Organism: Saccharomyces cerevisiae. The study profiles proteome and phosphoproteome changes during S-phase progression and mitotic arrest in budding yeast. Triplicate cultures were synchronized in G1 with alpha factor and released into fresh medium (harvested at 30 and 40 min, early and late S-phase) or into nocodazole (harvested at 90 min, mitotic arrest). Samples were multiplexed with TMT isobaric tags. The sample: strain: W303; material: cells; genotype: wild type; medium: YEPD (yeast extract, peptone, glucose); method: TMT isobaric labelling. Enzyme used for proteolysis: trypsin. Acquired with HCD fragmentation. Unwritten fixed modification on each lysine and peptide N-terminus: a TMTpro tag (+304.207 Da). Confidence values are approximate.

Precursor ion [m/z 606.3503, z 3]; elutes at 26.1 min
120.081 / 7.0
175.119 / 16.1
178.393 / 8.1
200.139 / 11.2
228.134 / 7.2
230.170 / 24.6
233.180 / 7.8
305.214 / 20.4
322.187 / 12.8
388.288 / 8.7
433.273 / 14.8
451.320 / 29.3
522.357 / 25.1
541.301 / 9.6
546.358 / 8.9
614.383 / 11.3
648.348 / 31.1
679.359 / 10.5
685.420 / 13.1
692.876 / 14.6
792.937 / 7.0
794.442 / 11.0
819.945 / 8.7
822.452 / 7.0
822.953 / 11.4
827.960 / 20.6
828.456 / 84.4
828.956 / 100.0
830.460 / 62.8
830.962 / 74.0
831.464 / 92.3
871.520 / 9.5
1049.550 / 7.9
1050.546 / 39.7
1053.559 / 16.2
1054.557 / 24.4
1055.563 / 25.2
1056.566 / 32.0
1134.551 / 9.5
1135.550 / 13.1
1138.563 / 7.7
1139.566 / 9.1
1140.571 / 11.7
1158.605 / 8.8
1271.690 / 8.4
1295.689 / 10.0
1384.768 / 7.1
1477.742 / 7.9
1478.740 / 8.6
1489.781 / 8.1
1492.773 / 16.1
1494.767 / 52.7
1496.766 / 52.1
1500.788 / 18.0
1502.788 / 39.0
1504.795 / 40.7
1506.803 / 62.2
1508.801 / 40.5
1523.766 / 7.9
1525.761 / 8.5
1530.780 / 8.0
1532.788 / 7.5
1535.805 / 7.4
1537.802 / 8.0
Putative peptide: QLLNTANVDAK with a sodium ion in place of a proton (+21.982 Da); the site is not settled, 0.30
Precursor neutral mass: 1816.029 Da
Matched peaks:
451.320: y1
522.357: y2
305.214: intact tag
433.273: b1
1295.689: b9
546.358: b2
1158.605: y8
1271.690: y9
1384.768: y10